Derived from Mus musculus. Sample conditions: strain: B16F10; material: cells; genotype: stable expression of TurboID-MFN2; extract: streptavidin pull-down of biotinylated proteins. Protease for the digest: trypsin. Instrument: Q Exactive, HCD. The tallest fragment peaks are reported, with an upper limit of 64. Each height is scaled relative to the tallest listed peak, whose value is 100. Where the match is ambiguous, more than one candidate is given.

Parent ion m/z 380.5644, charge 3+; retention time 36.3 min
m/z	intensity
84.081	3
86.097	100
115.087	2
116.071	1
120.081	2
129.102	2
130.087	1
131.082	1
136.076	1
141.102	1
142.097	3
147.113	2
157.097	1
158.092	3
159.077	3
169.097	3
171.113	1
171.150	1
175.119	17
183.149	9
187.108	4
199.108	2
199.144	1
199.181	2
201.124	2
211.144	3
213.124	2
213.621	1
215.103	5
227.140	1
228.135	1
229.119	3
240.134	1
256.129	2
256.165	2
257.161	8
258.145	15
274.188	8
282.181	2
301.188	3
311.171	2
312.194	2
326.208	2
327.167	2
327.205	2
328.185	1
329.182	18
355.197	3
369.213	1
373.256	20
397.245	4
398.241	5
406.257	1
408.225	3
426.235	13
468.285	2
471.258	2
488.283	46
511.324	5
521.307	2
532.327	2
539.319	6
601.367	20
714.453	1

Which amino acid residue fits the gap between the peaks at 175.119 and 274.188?
gap=99.069; residue=valine (V); residue mass=99.068

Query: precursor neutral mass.
The m/z less the proton mass (1.00728), all multiplied by 3, is 1138.671 Da.

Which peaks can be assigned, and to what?
imm L/I at 86.097 | int GV-CO at 129.102 | a2 at 131.082 | int AP-CO at 141.102 | int GV at 157.097 | y1-NH3 at 158.092 | b2 at 159.077 | int AP at 169.097 | int VA at 171.113 | int VV-CO at 171.150 | y1 at 175.119 | int PI-CO at 183.149 | int DV-CO at 187.108 | int VV at 199.144 | int ID-CO at 201.124 | int PI at 211.144 | int DV at 215.103 | int GVA at 228.135 | int ID at 229.119 | b3-H2O at 240.134 | y2-NH3 at 257.161 | b3 at 258.145 | y2 at 274.188 | int API at 282.181 | y5 2+ at 301.188 | b4-H2O at 311.171 | int IDV at 328.185 | b4 at 329.182 | y3 at 373.256 | a5 at 398.241 | y7 2+ at 406.257 | b5-H2O at 408.225 | b5 at 426.235 | y4-NH3 at 471.258 | y4 at 488.283 | a6 at 511.324 | b6-H2O at 521.307 | b6 at 539.319 | y5 at 601.367 | y6 at 714.453

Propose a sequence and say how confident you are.
TGVAPIIDVVR
Conf.: near certain
Alternatives: nothing close

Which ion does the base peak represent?
That peak, m/z 86.097, is imm L/I: the immonium ion of leucine or isoleucine.

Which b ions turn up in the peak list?
b2, b3, b4, b5 and b6.